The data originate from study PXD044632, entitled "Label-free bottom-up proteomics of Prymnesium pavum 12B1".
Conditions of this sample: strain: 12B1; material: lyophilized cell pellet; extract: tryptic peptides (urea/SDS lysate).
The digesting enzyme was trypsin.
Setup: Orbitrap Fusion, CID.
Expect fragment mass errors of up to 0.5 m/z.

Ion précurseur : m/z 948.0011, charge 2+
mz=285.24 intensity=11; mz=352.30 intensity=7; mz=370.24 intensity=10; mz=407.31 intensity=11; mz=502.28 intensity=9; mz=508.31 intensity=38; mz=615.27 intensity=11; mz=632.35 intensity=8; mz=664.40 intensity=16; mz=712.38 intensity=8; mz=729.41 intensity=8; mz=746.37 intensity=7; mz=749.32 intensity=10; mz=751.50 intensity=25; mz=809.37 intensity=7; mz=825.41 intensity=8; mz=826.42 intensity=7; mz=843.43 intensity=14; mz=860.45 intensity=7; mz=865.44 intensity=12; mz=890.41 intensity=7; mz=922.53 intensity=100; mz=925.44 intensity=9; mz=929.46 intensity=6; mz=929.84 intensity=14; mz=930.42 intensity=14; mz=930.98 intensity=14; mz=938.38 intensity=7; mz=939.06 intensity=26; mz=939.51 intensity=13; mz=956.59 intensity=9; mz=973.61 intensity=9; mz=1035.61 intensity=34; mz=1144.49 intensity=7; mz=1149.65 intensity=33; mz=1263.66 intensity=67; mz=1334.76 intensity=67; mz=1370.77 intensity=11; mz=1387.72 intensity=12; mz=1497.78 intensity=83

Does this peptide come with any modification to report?
No modifications to list.

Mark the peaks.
{"285.24": "b3", "370.24": "a4", "407.31": "y3", "508.31": "y4", "615.27": "b6-NH3", "632.35": "b6", "664.40": "y6", "729.41": "b7-NH3", "746.37": "b7", "749.32": "y14++", "751.50": "y7", "825.41": "y16-H2O++", "843.43": "b8-NH3", "860.45": "b8", "865.44": "y8", "922.53": "y9", "939.06": "precursor-H2O++", "956.59": "b9-NH3", "973.61": "b9", "1035.61": "y10", "1144.49": "b11", "1149.65": "y11", "1263.66": "y12", "1334.76": "y13", "1370.77": "b14-NH3", "1387.72": "b14", "1497.78": "y14"}

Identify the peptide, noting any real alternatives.
LNGIYANNLGNSGVTFIK
Match confidence: 0.99
Close rivals: none found

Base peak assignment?
The peak at m/z 922.53 is y9: the last 9 residues (GNSGVTFIK), charge 1+.

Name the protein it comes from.
Glutathione reductase (AB1Y20_022870, A0AB34JC49), residues 130 to 147.

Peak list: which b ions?
b3, b6, b7, b8, b9, b11 and b14.